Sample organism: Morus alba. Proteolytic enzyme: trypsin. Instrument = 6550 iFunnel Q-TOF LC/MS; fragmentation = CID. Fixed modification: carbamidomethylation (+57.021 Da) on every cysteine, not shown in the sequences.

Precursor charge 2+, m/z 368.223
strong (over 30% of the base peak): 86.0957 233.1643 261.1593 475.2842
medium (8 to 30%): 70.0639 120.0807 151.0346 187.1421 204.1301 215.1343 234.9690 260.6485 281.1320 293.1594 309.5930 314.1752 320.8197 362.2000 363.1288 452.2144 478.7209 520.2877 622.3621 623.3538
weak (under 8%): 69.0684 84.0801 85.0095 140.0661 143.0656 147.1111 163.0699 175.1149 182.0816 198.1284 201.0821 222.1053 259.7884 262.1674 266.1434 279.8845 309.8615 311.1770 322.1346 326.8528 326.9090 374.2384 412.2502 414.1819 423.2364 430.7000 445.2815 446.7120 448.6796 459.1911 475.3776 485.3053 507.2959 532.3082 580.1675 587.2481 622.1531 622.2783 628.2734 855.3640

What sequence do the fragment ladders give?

Precursor m/z 368.223, charge 2+, neutral mass 734.431 Da.

The y ions, taken from the C-terminus, build up from water plus a proton (19.018):
y1 147.1111: +128.0933 = K
y2 204.1301: +57.0190 = G
y4 362.2000: +158.0699 = tentatively A + S, or G + T, order unknown
y5 475.2842: +113.0842 = L/I
y6 622.3621: +147.0779 = F
Intact peptide (MH+) less the final y ion: 113.08 = L/I

From the N-terminus, the b series, with one proton (1.007) as its origin:
b2 261.1593: +260.1520 = tentatively F + L/I, order unknown
b3 374.2384: +113.0791 = L/I
b4 445.2815: +71.0431 = A
b5 532.3082: +87.0267 = S
How far from the last b ion to MH+ minus water? 185.12 = tentatively G + K, order unknown

LFLASGK matches; calculated mass 734.433 Da. The steps do not tell L from I, so the letters chosen there are not shown by the ladders.

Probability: 90%
Runners-up: LFALSGK (confidence 10%)
Matched peaks under the best match: K-NH3 immonium at 84.0801, L/I immonium at 86.0957, F immonium at 120.0807, y1+ at 147.1111, y2+ at 204.1301, a2+ at 233.1643, b2+ at 261.1593, y4+ at 362.2000, b3+ at 374.2384, b4+ at 445.2815, y5+ at 475.2842, b5+ at 532.3082, y6+ at 622.3621